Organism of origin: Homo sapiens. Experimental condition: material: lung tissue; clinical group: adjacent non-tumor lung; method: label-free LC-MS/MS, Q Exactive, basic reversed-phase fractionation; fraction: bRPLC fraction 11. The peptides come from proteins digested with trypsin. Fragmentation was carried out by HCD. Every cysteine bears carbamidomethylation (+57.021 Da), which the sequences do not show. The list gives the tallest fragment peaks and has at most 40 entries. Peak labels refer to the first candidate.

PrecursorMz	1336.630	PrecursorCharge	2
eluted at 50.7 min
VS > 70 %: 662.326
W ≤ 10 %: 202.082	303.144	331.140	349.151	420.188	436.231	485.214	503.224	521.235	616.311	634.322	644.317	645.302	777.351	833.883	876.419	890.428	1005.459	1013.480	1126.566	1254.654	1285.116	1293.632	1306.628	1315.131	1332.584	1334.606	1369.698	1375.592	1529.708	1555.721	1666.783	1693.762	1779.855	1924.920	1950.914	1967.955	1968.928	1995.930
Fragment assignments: y3+ 436.231; y5+ 662.326; y6+ 777.351; y7+ 876.419; y8+ 1013.480; y9+ 1126.566; y10+ 1254.654; y11+ 1369.698; y12+ 1529.708; y13+ 1666.783; y13++ 833.883; y14+ 1779.855; y14++ 890.428; y16+ 1995.930; b2+ 202.082; b3+ 349.151; y5-H2O+ 644.317; y5-NH3+ 645.302; b3-H2O+ 331.140
Shortlist:
1. [Carbamyl]-GTFSQLSELHCDKLHVDPENFR [very high, 99%]
Molecular formula: C115H174N34O38S; Explained intensity: 71%; Bond coverage: 14 of 21; Precursor neutral mass: 2671.245 Da; Residues whose order the peaks leave open: G1-T2, S4-L6, S7-E8, P18-E19, N20-R22